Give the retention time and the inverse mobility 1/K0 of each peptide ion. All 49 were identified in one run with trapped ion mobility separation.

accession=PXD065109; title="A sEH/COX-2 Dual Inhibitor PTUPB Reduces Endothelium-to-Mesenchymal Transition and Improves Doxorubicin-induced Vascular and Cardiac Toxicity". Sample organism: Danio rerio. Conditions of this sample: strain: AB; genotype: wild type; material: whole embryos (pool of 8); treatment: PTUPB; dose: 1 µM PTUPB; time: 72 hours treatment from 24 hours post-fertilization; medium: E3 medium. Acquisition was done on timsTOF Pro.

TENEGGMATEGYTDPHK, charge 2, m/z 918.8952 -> 1/K0 1.067, RT 23.4 min
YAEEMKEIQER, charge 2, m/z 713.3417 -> 1/K0 0.995, RT 25.6 min
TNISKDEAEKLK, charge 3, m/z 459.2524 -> 1/K0 0.742, RT 21.5 min
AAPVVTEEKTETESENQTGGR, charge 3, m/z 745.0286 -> 1/K0 0.918, RT 22.8 min
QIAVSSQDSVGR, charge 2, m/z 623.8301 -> 1/K0 0.886, RT 24.1 min
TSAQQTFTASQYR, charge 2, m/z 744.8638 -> 1/K0 0.958, RT 27.0 min
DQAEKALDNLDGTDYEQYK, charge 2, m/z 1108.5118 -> 1/K0 1.178, RT 57.3 min
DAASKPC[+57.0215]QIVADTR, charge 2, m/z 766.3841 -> 1/K0 0.992, RT 56.0 min
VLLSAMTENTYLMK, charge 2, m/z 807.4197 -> 1/K0 1.065, RT 67.4 min
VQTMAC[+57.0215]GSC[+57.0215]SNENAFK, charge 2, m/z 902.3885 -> 1/K0 1.047, RT 41.1 min
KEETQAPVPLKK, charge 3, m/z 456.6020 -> 1/K0 0.719, RT 22.0 min
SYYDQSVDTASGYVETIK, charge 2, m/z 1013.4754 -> 1/K0 1.119, RT 53.0 min
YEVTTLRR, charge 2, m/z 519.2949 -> 1/K0 0.825, RT 24.3 min
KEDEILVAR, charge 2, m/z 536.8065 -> 1/K0 0.828, RT 25.9 min
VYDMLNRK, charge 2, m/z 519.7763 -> 1/K0 0.831, RT 25.8 min
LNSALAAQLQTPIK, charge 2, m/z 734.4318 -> 1/K0 0.981, RT 58.9 min
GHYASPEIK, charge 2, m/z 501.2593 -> 1/K0 0.829, RT 21.4 min
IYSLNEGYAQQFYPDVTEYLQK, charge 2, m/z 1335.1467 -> 1/K0 1.304, RT 66.8 min
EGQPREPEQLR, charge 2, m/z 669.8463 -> 1/K0 0.897, RT 21.5 min
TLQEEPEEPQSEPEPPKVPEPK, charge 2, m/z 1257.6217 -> 1/K0 1.229, RT 57.7 min
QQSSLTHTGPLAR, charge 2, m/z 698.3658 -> 1/K0 0.959, RT 24.7 min
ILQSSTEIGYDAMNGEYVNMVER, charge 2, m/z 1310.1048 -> 1/K0 1.275, RT 61.1 min
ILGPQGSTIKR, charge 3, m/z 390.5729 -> 1/K0 0.721, RT 24.4 min
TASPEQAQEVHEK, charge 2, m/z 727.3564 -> 1/K0 0.986, RT 18.8 min
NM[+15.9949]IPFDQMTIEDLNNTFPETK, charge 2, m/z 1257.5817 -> 1/K0 1.288, RT 66.3 min
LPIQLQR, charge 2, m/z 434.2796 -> 1/K0 0.769, RT 33.6 min
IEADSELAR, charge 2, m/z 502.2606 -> 1/K0 0.813, RT 24.3 min
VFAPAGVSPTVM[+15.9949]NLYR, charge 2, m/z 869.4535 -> 1/K0 1.054, RT 61.6 min
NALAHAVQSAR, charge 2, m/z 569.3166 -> 1/K0 0.898, RT 23.5 min
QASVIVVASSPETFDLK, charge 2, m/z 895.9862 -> 1/K0 1.136, RT 62.9 min
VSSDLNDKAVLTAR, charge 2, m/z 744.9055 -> 1/K0 1.044, RT 60.4 min
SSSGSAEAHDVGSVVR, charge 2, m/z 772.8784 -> 1/K0 1.019, RT 23.5 min
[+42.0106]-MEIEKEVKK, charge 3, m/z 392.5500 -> 1/K0 0.655, RT 29.2 min
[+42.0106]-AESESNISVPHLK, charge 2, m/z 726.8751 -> 1/K0 1.012, RT 53.3 min
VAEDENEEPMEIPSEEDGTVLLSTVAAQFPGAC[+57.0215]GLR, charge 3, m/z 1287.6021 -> 1/K0 1.142, RT 67.1 min
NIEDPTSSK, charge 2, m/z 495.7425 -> 1/K0 0.798, RT 19.9 min
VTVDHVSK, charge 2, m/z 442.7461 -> 1/K0 0.774, RT 18.2 min
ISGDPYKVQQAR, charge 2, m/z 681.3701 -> 1/K0 0.940, RT 23.2 min
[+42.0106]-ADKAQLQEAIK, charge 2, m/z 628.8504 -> 1/K0 0.911, RT 46.6 min
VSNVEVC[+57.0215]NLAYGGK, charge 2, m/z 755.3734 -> 1/K0 0.975, RT 49.4 min
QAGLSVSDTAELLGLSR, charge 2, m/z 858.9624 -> 1/K0 1.064, RT 66.9 min
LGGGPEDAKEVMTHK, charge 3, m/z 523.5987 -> 1/K0 0.766, RT 25.2 min
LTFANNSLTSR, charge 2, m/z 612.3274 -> 1/K0 0.903, RT 55.1 min
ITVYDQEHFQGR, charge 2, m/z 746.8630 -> 1/K0 0.976, RT 60.0 min
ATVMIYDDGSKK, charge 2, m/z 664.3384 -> 1/K0 0.944, RT 26.6 min
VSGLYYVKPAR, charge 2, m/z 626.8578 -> 1/K0 0.934, RT 29.8 min
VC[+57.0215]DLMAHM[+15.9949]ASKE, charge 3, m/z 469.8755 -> 1/K0 0.740, RT 23.9 min
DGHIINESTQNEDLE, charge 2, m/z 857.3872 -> 1/K0 1.011, RT 41.8 min
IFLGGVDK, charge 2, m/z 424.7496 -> 1/K0 0.741, RT 33.5 min